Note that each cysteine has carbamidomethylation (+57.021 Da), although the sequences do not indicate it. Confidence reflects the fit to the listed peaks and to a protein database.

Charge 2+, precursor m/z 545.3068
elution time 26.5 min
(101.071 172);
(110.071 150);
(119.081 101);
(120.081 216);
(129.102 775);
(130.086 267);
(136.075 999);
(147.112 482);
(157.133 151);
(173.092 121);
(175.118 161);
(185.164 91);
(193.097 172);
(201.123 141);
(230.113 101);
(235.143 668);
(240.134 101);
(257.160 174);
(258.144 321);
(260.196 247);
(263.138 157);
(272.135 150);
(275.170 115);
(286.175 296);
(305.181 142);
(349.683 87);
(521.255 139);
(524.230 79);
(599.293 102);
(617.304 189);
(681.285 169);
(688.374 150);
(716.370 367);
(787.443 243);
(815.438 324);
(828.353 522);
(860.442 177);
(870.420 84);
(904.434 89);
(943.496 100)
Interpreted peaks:
y1+ 147.11
y2+ 275.17
b2+ 272.14
b5+ 617.30
b6+ 716.37
b7+ 815.44
b8+ 943.50
y1-H2O+ 129.10
y1-NH3+ 130.09
y2-H2O+ 257.16
y2-NH3+ 258.14
b5-H2O+ 599.29
b6-H2O++ 349.68
a6+ 688.37
a7+ 787.44
immonium Q 101.07
immonium F 120.08
Best match: RDPFTVVQK
ID confidence: 99%
Also possible: none close
Monoisotopic mass: 1088.5978 Da
Matched intensity: 46%
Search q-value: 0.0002
Neutral mass: 1088.599 Da
Residues whose order the peaks leave open: R1-D2, P3-T5

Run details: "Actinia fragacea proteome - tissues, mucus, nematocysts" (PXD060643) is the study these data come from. Material from Actinia fragacea was analysed. Sample details: material: nematocysts; extract: SDT buffer protein extract, trypsin digest. Proteins were digested with trypsin. Acquisition instrument: Q Exactive HF.